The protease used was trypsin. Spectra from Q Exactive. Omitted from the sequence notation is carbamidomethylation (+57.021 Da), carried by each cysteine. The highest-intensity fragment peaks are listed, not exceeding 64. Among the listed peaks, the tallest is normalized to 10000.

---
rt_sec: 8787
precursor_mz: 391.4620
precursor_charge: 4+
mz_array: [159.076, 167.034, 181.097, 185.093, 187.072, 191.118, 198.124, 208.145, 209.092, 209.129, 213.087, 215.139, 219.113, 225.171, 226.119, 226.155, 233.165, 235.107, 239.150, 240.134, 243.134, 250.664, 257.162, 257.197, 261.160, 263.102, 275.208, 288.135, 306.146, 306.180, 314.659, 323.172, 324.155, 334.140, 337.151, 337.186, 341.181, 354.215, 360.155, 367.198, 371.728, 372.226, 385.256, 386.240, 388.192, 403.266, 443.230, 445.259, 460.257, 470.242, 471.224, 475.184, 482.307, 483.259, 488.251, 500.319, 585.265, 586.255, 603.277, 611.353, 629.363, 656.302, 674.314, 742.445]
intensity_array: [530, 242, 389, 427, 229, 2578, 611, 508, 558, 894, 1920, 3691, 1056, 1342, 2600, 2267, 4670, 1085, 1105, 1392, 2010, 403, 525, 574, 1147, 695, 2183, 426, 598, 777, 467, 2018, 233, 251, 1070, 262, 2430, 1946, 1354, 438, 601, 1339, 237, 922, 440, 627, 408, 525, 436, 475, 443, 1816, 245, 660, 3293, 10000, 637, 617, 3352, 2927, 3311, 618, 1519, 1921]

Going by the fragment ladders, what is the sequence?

With m/z 391.4620 and charge 4+, the precursor has a neutral mass of 1561.819 Da.

The y series is read from the C-terminus and starts from water plus a proton (19.018):
y2 275.208: +256.190 = tentatively K + K
y3 403.266: +128.058 = Q
y4 500.319: +97.053 = P
y5 629.363: +129.044 = E
y6 742.445: +113.082 = L/I
The gap from the last y ion to the whole peptide (MH+) is 820.38, which corresponds to a gap (residues unknown)

Here is the b series, read from the N-terminus and starting from a proton (1.007):
b2 226.155: +225.148 = a gap, perhaps K + P
b3 341.181: +115.026 = D
b4 488.251: +147.070 = F
b5 603.277: +115.026 = D
b6 674.314: +71.037 = A

Joining the ladders at b 674.314 and y 742.445: 147.07 = F

Together the steps give <225.148>DFDAFLEPQ<256.190>, with each open stretch written as its mass. L stands for leucine or isoleucine, which have the same mass.

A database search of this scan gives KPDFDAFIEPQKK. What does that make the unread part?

KP weighs 225.148, for the gap of 225.148.
KK weighs 256.190, for the gap of 256.190.
Calculated mass 1561.814 Da; observed 1561.819 Da.

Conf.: 0.99
Fragment matches: 159.08 is internal DA-CO, 185.09 is internal PD-CO, 187.07 is internal DA, 191.12 is internal AF-CO, 198.12 is internal PQ-CO, 208.15 is b2-H2O, 209.13 is b2-NH3, 213.09 is internal PD, 215.14 is internal IE-CO, 219.11 is internal AF, 226.12 is internal PQ, 226.16 is b2, 233.17 is internal FI-CO, 235.11 is internal DF-CO, 243.13 is internal IE, 250.66 is y4²⁺, 257.16 is internal QK, 257.20 is y2-H2O, 261.16 is internal FI, 263.10 is internal DF, 275.21 is y2, 306.18 is y5-H2O²⁺, 323.17 is b3-H2O, 324.16 is b3-NH3, 334.14 is internal FDA, 341.18 is b3, 354.22 is internal PQK, 360.16 is internal PDF, 371.73 is y6²⁺, 385.26 is y3-H2O, 386.24 is y3-NH3, 403.27 is y3, 445.26 is y7²⁺, 460.26 is a4, 470.24 is b4-H2O, 471.22 is b4-NH3, 475.18 is internal PDFD, 482.31 is y4-H2O, 483.26 is internal EPQK, 488.25 is b4, 500.32 is y4, 585.27 is b5-H2O, 586.26 is b5-NH3, 603.28 is b5, 611.35 is y5-H2O, 629.36 is y5, 656.30 is b6-H2O, 674.31 is b6, 742.45 is y6